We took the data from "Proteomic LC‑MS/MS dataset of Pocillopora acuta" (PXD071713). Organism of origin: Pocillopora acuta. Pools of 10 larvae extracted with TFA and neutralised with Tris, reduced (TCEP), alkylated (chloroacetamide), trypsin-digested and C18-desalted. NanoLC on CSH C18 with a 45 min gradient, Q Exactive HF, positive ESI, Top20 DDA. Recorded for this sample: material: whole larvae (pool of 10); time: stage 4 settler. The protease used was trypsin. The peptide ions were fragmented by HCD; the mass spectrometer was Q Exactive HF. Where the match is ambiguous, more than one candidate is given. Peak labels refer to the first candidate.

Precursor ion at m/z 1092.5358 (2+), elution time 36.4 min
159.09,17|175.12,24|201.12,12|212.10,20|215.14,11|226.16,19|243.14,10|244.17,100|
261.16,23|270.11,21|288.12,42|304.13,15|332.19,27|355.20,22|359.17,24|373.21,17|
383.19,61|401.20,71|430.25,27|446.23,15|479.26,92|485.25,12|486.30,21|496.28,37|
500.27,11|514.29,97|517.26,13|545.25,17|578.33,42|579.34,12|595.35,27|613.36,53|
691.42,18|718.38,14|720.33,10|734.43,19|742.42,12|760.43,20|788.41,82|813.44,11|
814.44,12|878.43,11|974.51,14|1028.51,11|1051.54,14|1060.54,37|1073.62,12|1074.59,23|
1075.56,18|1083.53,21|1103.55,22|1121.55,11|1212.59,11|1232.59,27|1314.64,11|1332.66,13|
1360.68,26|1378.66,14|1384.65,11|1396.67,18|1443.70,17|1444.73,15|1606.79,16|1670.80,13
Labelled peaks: 244.17 (y2), 430.25 (y3), 788.41 (y6), 974.51 (y8), 1103.55 (y9), 1232.59 (y10), 1360.68 (y11), 1670.80 (y13), 288.12 (b3), 401.20 (b4), 514.29 (b5), 1396.67 (b12), 226.16 (y2-H2O), 1606.79 (y13-CH4SO), 270.11 (b3-H2O), 383.19 (b4-H2O), 496.28 (b5-H2O), 1332.66 (b12-CH4SO), 1378.66 (b12-H2O), 373.21 (a4), 1060.54 (precursor-CH4SO(2+)), 1083.53 (precursor-H2O(2+)), 212.10 (int. PN), 359.17 (int. PNF), 159.09 (immonium W)
Candidate: ETGILYM(ox)KEESVPNFWPK
Confidence in the match: 99%
Modifications: oxidation on M7
Bonds covered: 10 of 17
Precursor neutral mass: 2183.057 Da
Order taken from the database: E1-G3, Y6-M7, S11-V12, P13-F15, P17-K18